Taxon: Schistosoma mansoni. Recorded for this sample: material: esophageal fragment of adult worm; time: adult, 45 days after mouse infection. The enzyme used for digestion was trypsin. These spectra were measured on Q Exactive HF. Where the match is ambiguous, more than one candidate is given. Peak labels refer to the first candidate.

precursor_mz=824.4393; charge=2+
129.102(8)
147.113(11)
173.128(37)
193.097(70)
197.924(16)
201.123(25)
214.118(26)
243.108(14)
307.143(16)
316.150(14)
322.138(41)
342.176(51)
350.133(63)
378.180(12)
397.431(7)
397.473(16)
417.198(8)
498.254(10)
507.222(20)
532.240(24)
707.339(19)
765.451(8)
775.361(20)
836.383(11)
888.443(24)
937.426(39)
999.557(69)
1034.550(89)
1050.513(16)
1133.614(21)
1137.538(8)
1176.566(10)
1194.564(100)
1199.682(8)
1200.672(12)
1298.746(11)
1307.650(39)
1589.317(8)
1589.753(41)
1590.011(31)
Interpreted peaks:
147.113 → y1
999.557 → y10
1199.682 → y12
1298.746 → y13
350.133 → b2
129.102 → y1-H2O
532.240 → b4-H2O
193.097 → a1
322.138 → a2
214.118 → int. VGG
342.176 → int. LNN
Best match: [Carbamidomethyl]-YEVTVGGLNNQGVLK (doubtful)
Measured neutral mass: 1646.864 Da